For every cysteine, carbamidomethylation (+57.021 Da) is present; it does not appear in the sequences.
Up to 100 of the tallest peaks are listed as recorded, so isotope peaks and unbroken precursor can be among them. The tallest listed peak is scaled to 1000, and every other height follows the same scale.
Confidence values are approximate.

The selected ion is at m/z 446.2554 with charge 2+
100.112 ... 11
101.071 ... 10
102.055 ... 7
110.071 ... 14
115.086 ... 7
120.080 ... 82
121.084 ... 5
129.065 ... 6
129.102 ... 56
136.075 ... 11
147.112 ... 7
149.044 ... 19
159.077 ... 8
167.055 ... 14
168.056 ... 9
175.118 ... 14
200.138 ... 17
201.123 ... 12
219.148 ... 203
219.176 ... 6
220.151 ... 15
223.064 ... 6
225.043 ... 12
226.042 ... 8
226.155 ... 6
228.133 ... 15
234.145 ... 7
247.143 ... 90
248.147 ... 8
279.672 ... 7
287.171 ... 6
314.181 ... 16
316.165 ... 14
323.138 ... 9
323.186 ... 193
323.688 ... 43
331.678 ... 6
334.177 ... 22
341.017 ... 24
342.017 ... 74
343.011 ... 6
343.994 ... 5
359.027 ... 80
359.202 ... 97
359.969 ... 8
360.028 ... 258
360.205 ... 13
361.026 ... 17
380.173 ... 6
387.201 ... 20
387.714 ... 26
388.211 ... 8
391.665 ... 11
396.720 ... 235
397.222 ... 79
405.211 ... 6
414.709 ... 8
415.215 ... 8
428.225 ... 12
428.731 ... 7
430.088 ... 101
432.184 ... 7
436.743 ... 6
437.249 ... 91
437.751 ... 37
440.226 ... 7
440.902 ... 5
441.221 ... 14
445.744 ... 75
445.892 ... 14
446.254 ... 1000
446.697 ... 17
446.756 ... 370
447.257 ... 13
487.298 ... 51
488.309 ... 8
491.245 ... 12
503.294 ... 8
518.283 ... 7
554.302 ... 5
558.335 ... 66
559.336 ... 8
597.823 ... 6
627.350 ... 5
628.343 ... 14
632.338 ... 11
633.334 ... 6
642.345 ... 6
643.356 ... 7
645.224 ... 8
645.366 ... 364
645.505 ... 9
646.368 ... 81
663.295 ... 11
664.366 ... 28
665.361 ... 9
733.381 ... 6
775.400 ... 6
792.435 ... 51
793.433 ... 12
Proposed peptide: VFSAKPSR
Confidence in the match: 0.99
Elemental formula: C40H66N12O11 | Share of listed intensity explained: 74% | Backbone bonds with an ion: 6 of 7 | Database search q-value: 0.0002 | Precursor neutral mass: 890.496 Da | Stretches of unproven order: P6-S7
Peak identities: 446.25 (precursor++), 446.76 (precursor++ M+1), 645.37 (y6), 396.72 (y7++), 219.15 (a2), 323.19 (y6++), 359.20 (y3), 437.25 (precursor-H2O++), 247.14 (b2), 120.08 (immonium F), 646.37 (y6 M+1), 397.22 (y7++ M+1), 558.34 (y5), 792.44 (y7), 487.30 (y4), 323.69 (y6++ M+1), 437.75 (precursor-H2O++ M+1), 387.71 (y7-H2O++), 334.18 (b3), 387.20 (b4-H2O), 200.14 (int. AK), 314.18 (y6-H2O++), 220.15 (a2 M+1), 175.12 (y1), 316.17 (b3-H2O), 628.34 (y6-NH3), 360.21 (y3 M+1), 447.26 (precursor++ M+2), 793.43 (y7 M+1), 248.15 (b2 M+1), 159.08 (int. SA), 388.21 (y7-NH3++), 559.34 (y5 M+1), 279.67 (y5++), 287.17 (int. SAK), 226.16 (int. KP), 775.40 (y7-NH3), 405.21 (b4), 121.08 (immonium F M+1), 627.35 (y6-H2O)

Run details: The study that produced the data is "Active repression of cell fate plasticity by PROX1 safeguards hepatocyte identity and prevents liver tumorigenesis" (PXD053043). The sample was sourced from Mus musculus. Sample details: strain: C57BL/6N; extract: nuclear lysate immunoprecipitation. The protease here was trypsin. Instrument: Orbitrap Exploris 480; fragmentation: HCD.